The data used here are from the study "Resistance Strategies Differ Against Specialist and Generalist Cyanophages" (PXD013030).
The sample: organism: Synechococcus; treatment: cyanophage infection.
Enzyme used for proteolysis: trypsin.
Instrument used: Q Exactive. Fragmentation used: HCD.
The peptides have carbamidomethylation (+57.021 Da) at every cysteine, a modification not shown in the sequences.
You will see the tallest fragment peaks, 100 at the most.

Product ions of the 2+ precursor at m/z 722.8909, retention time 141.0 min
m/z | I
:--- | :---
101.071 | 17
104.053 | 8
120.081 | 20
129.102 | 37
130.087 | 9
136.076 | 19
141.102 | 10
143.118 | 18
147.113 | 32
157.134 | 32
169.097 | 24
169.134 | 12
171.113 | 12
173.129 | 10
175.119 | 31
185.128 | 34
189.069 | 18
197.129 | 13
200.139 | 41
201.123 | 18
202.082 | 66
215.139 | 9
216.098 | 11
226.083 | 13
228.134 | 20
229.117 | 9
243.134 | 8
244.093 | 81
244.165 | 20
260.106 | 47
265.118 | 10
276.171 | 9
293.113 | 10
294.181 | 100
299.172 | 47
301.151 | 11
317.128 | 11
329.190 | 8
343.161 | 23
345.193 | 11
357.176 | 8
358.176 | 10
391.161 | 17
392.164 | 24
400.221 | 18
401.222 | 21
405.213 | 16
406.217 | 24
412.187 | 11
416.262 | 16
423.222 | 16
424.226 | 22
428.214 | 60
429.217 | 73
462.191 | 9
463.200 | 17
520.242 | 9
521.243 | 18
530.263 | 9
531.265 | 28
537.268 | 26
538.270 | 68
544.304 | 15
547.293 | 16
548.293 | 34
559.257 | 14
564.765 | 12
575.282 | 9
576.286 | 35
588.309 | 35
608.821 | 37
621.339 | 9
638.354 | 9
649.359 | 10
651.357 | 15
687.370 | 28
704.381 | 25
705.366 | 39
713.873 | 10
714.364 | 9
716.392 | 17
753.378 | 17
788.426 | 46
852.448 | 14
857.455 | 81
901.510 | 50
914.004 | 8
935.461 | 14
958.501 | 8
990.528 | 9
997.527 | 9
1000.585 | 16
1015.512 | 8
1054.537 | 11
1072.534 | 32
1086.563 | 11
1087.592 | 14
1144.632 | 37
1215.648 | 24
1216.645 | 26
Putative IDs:
1) SNVGSVLTVGDGIAR [confident]
Explained intensity: 16%; Cleavages seen: 10 of 14; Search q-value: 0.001; Neutral mass: 1443.767 Da; Order not fixed by the main ion series: S1-N2, G10-D11, G12-A14
Explained peaks:
- y1, 175.12
- b2, 202.08
- b3, 301.15
- b4, 358.18
- y4, 416.26
- y11(2+), 544.30
- y6, 588.31
- y7, 687.37
- y8, 788.43
- y9, 901.51
- y10, 1000.59
- y12, 1144.63